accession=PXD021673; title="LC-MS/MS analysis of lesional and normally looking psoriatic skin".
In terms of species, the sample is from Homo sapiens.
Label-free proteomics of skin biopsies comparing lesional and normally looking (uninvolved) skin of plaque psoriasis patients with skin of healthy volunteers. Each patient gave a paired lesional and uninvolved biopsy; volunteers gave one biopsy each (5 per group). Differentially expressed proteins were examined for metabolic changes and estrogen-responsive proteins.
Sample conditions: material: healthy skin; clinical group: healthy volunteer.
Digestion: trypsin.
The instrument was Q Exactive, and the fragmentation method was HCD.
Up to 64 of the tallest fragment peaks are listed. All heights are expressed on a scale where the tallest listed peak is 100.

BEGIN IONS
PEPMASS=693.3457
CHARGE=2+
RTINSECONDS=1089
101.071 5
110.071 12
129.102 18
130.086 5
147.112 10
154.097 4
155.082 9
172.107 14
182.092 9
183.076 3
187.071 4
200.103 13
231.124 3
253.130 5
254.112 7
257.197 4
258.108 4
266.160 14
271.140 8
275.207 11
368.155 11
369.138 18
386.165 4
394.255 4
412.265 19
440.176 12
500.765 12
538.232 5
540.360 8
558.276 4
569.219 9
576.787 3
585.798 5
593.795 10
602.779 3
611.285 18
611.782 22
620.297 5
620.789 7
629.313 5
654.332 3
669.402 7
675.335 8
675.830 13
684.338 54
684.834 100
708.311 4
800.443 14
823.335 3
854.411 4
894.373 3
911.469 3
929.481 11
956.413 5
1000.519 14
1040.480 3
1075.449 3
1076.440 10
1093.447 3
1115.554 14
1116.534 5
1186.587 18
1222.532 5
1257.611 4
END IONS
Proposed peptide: QAADAEMEKHKK (prob. 99%)
Formula: C57H96N18O20S
Bonds covered: 11 of 11
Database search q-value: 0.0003
From protein: Plectin (PLEC, Q15149)
Species: Homo sapiens
Order not fixed by the main ion series: none
Annotation:
147.112  y1
275.207  y2
412.265  y3
540.360  y4
669.402  y5
800.443  y6
929.481  y7
1000.519  y8
500.765  y8++
1115.554  y9
558.276  y9++
1186.587  y10
593.795  y10++
1257.611  y11
629.313  y11++
200.103  b2
271.140  b3
386.165  b4
620.297  b11++
129.102  y1-H2O
130.086  y1-NH3
257.197  y2-H2O
394.255  y3-H2O
911.469  y7-H2O
182.092  b2-H2O
183.076  b2-NH3
253.130  b3-H2O
254.112  b3-NH3
368.155  b4-H2O
369.138  b4-NH3
440.176  b5-NH3
569.219  b6-NH3
956.413  b9-H2O
611.285  b11-H2O++
611.782  b11-NH3++
101.071  a1
172.107  a2
684.338  parent-H2O++
684.834  parent-NH3++
187.071  internal AD
258.108  internal AAD
266.160  internal KH
110.071  imm H